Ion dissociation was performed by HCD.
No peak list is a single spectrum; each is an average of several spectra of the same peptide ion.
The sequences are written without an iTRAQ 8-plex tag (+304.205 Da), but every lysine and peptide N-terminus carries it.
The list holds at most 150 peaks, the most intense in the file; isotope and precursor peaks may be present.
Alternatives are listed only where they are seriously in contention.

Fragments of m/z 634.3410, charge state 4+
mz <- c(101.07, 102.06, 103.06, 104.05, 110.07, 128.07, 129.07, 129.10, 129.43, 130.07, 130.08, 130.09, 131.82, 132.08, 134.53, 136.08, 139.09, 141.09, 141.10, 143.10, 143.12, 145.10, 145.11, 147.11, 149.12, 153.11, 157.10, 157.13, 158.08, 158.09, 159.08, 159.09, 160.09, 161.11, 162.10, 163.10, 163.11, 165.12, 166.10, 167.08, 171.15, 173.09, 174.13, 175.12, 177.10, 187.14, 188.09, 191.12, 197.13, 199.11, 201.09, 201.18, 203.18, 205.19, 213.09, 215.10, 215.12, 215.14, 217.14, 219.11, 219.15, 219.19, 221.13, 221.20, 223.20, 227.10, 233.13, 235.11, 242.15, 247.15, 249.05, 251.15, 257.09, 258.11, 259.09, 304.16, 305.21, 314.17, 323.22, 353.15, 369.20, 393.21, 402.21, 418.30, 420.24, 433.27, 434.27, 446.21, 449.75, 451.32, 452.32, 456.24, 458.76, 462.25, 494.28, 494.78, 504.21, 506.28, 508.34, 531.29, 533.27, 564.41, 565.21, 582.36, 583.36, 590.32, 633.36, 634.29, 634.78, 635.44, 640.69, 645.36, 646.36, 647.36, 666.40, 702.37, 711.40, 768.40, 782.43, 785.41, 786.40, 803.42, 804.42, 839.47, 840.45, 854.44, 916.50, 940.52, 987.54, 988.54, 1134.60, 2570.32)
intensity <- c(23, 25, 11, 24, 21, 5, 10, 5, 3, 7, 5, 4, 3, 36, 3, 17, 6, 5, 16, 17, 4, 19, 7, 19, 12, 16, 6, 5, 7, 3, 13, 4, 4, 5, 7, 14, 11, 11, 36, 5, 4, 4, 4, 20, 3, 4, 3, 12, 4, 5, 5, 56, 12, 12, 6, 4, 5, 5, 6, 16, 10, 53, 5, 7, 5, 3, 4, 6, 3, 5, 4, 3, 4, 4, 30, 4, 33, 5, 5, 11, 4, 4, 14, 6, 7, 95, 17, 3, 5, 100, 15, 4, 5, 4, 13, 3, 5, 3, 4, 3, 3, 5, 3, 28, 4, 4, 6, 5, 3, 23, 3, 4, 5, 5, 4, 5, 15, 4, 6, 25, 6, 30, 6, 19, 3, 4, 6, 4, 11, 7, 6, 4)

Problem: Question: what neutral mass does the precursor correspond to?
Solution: Applying (m/z − 1.00728) × 4 yields 2533.335 Da.

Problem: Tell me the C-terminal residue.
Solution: K = lysine.

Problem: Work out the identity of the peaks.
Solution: 451.32 -> y1 +K; 582.36 -> y2 +M; 711.40 -> y3 +E; 782.43 -> y4 +A; 839.47 -> y5 +G; 420.24 -> y5(2+); 940.52 -> y6 +T; 433.27 -> b1 +Q; 645.36 -> b3 +PD; 702.37 -> b4 +G; 803.42 -> b5 +T; 916.50 -> b6 +I; 987.54 -> b7 +A; 1134.60 -> b8 +F; 462.25 -> y6-NH3(2+); 785.41 -> b5-H2O; 786.40 -> b5-NH3; 258.11 -> GAE internal; 314.17 -> VVD internal; 101.07 -> imm(Q); 102.06 -> imm(E); 104.05 -> imm(M); 305.21 -> cleaved tag; 434.27 -> b1+i; 452.32 -> y1+i; 583.36 -> y2+i; 804.42 -> b5+i; 988.54 -> b7+i

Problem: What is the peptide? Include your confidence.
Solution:
1. QPDGTIAFVVDFTGAEMK, 0.99

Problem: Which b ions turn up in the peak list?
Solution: b1, b3, b4, b5, b6, b7 and b8.

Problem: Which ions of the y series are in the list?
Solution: y1, y2, y3, y4, y5 and y6.

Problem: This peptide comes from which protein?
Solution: Glucans biosynthesis protein G (mdoG, P33136), residues 420 to 437.

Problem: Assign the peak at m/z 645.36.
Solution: The peak at m/z 645.36 is assigned to b3, which represents the first 3 residues (QPD), charge 1+.